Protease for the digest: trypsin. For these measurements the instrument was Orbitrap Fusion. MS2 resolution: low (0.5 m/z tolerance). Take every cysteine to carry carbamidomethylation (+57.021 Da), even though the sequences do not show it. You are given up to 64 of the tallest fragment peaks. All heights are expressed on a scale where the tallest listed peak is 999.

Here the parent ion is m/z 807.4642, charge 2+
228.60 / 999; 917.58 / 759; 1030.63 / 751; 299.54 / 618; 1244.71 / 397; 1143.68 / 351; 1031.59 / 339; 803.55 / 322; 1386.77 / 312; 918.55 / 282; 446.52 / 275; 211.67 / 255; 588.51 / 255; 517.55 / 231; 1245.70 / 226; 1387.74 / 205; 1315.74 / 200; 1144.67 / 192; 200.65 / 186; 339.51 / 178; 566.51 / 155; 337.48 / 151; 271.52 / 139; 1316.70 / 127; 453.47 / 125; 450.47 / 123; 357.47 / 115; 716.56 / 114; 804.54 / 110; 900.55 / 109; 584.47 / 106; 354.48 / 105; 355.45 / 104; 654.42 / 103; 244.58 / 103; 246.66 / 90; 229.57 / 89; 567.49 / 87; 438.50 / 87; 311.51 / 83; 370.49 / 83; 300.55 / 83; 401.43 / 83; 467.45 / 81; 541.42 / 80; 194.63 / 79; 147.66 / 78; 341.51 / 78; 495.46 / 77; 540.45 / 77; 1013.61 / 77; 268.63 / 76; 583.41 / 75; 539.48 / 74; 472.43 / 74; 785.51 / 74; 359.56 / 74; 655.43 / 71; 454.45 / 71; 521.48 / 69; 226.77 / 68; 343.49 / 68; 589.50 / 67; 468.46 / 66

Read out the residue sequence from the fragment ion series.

Since the precursor at m/z 807.4642 has charge 2+, its neutral mass is 1612.914 Da.

We read the y series from the C-terminus, starting from water plus a proton (19.018):
y(n) 359.56: +340.54 = a stretch that the mass alone does not identify
y(n) 446.52: +86.96 = S
y(n) 517.55: +71.03 = A
y(n) 588.51: +70.96 = A
y(n) 716.56: +128.05 = K/Q
y(n) 803.55: +86.99 = S
y(n) 917.58: +114.03 = N
y(n) 1030.63: +113.05 = L/I
y(n) 1143.68: +113.05 = L/I
y(n) 1244.71: +101.03 = T
y(n) 1315.74: +71.03 = A
y(n) 1386.77: +71.03 = A
Interval from the last y ion to the full peptide (MH+): 227.15 = maybe A + R, or K/Q + V, or L/I + N; order not shown

b series from the N-terminal end, starting value H+ (1.007):
b(n) 299.54: +298.53 = a stretch that the mass alone does not identify
b(n) 370.49: +70.95 = A
b(n) 584.47: +213.98 = maybe D + V, or L/I + T; order not shown

These singly charged ions give only part of the sequence: <227.15>AATLLNS(K/Q)AAS<340.54>. L is written for L/I.

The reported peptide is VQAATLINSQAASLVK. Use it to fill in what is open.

227.15: VQ, 227.127 by calculation
340.54: LVK, 340.247 by calculation
Peptide mass: 1612.915 Da (calculated).

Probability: 99%
Labelled peaks:
* 299.54 = b3
* 341.51 = y3-H2O
* 359.56 = y3
* 370.49 = b4
* 446.52 = y4
* 450.47 = y9-H2O^2
* 453.47 = b5-H2O
* 517.55 = y5
* 566.51 = b6-H2O
* 584.47 = b6
* 588.51 = y6
* 589.50 = y6 13C
* 716.56 = y7
* 785.51 = y8-H2O
* 803.55 = y8
* 804.54 = y8 13C
* 900.55 = y9-NH3
* 917.58 = y9
* 918.55 = y9 13C
* 1013.61 = y10-NH3
* 1030.63 = y10
* 1031.59 = y10 13C
* 1143.68 = y11
* 1144.67 = y11 13C
* 1244.71 = y12
* 1245.70 = y12 13C
* 1315.74 = y13
* 1316.70 = y13 13C
* 1386.77 = y14
* 1387.74 = y14 13C